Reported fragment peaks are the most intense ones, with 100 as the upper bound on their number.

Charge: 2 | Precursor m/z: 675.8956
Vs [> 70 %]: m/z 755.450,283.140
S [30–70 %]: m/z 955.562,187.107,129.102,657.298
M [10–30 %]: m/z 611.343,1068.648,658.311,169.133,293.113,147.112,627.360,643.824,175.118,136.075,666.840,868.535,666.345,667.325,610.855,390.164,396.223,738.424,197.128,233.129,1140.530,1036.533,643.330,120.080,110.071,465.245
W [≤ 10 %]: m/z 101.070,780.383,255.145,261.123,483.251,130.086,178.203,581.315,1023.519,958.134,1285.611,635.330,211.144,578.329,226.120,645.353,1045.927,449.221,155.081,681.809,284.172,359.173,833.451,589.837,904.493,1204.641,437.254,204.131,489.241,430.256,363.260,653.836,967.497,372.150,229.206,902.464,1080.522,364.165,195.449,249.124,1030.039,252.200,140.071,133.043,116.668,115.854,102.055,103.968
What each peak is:
* 101.070 = imm. Q
* 129.102 = y1-H2O
* 130.086 = y1-NH3
* 147.112 = y1
* 155.081 = b2
* 255.145 = a3
* 283.140 = b3
* 396.223 = b4
* 465.245 = b5-H2O
* 483.251 = b5
* 578.329 = b6-H2O
* 627.360 = y11++
* 738.424 = y6-NH3
* 755.450 = y6
* 868.535 = y7
* 955.562 = y8
* 1068.648 = y9
Potential peptides:
1. PGQLSLPIRNQK - 99%
Mods: none
Molecular formula: C59H103N19O17
Calculated mass: 1349.7779 Da
Neutral mass: 1349.777 Da

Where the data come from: Ions fragmented via HCD. Origin: chemical peptide synthesis.